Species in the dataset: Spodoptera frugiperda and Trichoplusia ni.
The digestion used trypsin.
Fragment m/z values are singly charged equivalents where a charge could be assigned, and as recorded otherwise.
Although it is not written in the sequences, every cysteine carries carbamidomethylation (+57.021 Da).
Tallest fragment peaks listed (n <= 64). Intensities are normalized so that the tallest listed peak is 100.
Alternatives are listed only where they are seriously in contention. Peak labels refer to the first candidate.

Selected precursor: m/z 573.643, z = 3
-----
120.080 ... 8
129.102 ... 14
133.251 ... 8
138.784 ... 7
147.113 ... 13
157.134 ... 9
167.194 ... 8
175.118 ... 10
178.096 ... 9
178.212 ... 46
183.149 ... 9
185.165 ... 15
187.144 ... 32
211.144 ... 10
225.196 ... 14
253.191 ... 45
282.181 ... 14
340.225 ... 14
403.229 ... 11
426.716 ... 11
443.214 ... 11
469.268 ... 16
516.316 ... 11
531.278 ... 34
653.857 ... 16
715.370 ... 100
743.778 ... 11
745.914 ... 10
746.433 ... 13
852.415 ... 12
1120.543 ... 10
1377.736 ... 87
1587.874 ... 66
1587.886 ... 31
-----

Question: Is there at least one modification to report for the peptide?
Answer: No, none.

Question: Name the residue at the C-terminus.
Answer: K (lysine).

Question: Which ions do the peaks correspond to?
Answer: 147.11 y1 +K; 531.28 y5; 852.42 y8 +HPS; 426.72 y8^2; 653.86 y12^2; 1377.74 y13 +A; 745.91 y14^2 +L; 1587.87 y15 +P; 129.10 y1-H2O; 183.15 internal-PL-CO; 211.14 internal-PL; 282.18 internal-PLA

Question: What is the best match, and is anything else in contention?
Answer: MPLAIDLLHPSPASEK 99%

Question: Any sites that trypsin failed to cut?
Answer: The peptide contains none.

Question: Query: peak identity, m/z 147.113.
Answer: m/z 147.113 is assigned as y1, that is, the last residue (K), charge 1+.

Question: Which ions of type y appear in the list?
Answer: y1, y5, y8, y12, y13, y14 and y15.